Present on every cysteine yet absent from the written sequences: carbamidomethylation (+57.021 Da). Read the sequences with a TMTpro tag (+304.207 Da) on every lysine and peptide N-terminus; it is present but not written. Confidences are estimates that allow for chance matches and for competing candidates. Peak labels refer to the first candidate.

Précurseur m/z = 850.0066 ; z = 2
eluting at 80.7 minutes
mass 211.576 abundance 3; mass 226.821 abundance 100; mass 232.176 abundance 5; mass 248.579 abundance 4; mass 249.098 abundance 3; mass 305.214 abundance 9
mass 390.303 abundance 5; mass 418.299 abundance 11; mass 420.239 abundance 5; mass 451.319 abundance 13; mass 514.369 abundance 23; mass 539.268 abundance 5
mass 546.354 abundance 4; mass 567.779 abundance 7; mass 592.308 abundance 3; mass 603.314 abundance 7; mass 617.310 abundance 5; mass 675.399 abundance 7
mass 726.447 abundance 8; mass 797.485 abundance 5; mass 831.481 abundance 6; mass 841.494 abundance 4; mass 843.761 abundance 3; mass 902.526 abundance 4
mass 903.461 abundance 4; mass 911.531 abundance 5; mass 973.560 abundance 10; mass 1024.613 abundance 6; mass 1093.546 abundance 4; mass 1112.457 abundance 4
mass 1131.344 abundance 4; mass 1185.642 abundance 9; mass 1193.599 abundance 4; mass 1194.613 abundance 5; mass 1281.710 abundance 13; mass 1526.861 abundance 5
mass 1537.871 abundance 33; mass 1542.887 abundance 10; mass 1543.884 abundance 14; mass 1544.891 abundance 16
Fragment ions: 305.214 [cleaved tag] | 390.303 [a1] | 418.299 [b1] | 514.369 [y4] | 546.354 [b2] | 675.399 [b3] | 726.447 [y6] | 797.485 [y7] | 841.494 [precursor-NH3++] | 902.526 [b5] | 911.531 [y8] | 973.560 [b6] | 1024.613 [y9] | 1185.642 [b8] | 1281.710 [y11]
Peptide: LQELNAPDIIIR
How sure: high
Modified residues: only the fixed ones
Error: -0.8 ppm
Explained intensity: 31%
Cleavages seen: 7 of 11
Protein match: DNA-directed RNA polymerase subunit beta' (rpoC, Q6MJ10)
Residues: 282-293
Protein's organism: Bdellovibrio bacteriovorus

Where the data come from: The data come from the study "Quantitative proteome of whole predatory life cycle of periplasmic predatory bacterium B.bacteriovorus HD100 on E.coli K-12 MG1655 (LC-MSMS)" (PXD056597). The analysed material came from Bdellovibrio bacteriovorus HD100. The protease here was trypsin. Acquired on Orbitrap Fusion Lumos.